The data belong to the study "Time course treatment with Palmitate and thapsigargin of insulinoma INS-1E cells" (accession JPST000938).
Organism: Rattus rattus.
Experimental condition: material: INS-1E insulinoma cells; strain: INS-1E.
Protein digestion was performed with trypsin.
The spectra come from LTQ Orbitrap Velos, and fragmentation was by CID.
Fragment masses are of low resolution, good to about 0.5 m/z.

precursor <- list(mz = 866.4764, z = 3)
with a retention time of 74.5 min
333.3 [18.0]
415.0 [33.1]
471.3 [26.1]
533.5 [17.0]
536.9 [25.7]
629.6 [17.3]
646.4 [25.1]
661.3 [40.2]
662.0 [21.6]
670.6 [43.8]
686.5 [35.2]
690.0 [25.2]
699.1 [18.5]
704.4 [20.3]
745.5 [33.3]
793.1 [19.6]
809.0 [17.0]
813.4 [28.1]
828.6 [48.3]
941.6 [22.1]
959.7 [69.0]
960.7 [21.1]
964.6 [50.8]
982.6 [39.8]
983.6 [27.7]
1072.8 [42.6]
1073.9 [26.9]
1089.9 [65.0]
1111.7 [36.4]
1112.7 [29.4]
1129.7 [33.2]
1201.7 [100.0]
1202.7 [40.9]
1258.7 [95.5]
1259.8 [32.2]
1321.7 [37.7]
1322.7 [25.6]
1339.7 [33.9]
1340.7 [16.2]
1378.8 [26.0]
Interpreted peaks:
ion	m/z
y3	333.3
y7	704.4
y9	982.6
y10	1129.7
y12	1339.7
y12^2	670.6
y13^2	699.1
b3	646.4
b4	745.5
b6	959.7
b7	1072.8
b8	1201.7
b9	1258.7
b12^2	809.0
b17^2	1089.9
y13-18	1378.8
y13-18^2	690.0
b5-18	828.6
b6-18	941.6
y5 or b2	533.5
b6+i	960.7
y9+i	983.6
b7+i	1073.9
b8+i	1202.7
b9+i	1259.8
y12+i	1340.7
Possible sequences: {"[iTRAQ8plex]-IDIVTLLEGPIFDYGNISGTR": "near certain, 99%"}
PTMs: an iTRAQ 8-plex tag on the N-terminus
Formula: C111[13C]7H189N28[15N]O36
Theoretical neutral mass: 2596.4055 Da
Precursor error: +0.7 ppm
Bond coverage: 11 of 20
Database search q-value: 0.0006
Precursor neutral mass: 2596.407 Da